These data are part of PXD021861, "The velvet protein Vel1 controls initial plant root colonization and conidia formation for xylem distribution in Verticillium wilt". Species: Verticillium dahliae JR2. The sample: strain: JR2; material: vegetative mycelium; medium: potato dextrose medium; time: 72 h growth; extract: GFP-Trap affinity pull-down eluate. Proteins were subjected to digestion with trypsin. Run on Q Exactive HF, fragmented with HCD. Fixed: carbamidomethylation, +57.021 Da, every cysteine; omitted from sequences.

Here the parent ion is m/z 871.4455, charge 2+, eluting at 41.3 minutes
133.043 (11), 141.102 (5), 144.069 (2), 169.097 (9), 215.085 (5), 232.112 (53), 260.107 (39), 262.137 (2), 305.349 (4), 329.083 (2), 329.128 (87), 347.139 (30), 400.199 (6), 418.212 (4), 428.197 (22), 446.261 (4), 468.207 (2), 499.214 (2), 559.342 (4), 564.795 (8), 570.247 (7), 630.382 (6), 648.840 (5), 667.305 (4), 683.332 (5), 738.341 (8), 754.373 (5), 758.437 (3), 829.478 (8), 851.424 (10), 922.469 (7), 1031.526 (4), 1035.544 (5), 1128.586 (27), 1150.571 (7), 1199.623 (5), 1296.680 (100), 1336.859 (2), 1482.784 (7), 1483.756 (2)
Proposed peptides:
* CVSVPAPSDAQAIALDK	0.99
Modifications: only the fixed ones
Chemical formula: C74H124N20O26S
Monoisotopic mass: 1740.8716 Da
Bond coverage: 12 of 16
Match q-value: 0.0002
Protein: Uncharacterized protein (BJF96_g2001, A0A2J8E4P2)
Residues: 63-79
Neutral mass: 1740.876 Da
Residues the ladder does not order: C1-V2, S8-D9, A14-L15, D16-K17
Fragment annotation:
* 133.043 = a1
* 141.102 = internal PA-CO
* 169.097 = internal PA
* 232.112 = a2
* 260.107 = b2
* 262.137 = y2
* 329.128 = b3-H2O
* 347.139 = b3
* 428.197 = b4-H2O
* 446.261 = y4
* 468.207 = internal PAPSD
* 499.214 = internal PSDAQ
* 559.342 = y5
* 564.795 = y11++
* 570.247 = internal PSDAQA
* 630.382 = y6
* 648.840 = y13++
* 758.437 = y7
* 829.478 = y8
* 1031.526 = y10
* 1128.586 = y11
* 1199.623 = y12
* 1296.680 = y13
* 1482.784 = y15